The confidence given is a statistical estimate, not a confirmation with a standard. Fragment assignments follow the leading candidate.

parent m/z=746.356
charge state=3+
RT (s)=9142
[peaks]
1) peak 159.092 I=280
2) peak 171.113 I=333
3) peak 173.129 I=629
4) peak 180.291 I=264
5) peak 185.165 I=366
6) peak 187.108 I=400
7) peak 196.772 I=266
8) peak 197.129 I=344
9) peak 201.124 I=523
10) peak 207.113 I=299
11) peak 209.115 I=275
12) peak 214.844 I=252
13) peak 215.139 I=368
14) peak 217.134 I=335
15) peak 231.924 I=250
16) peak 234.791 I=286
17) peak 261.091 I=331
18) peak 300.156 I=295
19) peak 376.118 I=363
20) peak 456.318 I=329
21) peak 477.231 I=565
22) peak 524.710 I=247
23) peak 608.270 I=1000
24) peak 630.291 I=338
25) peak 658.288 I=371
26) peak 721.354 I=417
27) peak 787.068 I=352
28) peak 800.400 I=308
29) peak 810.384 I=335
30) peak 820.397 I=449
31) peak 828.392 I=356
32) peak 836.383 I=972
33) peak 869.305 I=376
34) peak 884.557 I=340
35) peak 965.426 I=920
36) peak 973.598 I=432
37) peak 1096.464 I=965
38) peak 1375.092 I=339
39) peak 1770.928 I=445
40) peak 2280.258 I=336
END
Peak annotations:
y(4) 477.231
y(5) 608.270
y(6) 721.354
y(7) 836.383
y(8) 965.426
y(9) 1096.464
b(2) 201.124
a(2) 173.129
int MED 376.118
int PFSYY 658.288
Peptide matches:
* VTPFSYYIGIMEDIMNSEK | 0.90
Chemical formula: C101H153N21O32S2
Monoisotopic mass: 2236.0432 Da
Bond coverage: 7 of 18
From protein: Family with sequence similarity 91 member A1 (fam91a1, A0A8C4HEX3)
Observed mass: 2236.046 Da
Order not shown by the fragments: V1-T2, P3-I10, N16-K19

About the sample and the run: Species: Dicentrarchus labrax. Sample details: material: liver; time: 85 days of feeding. The digest was prepared with trypsin. Measured on Q Exactive.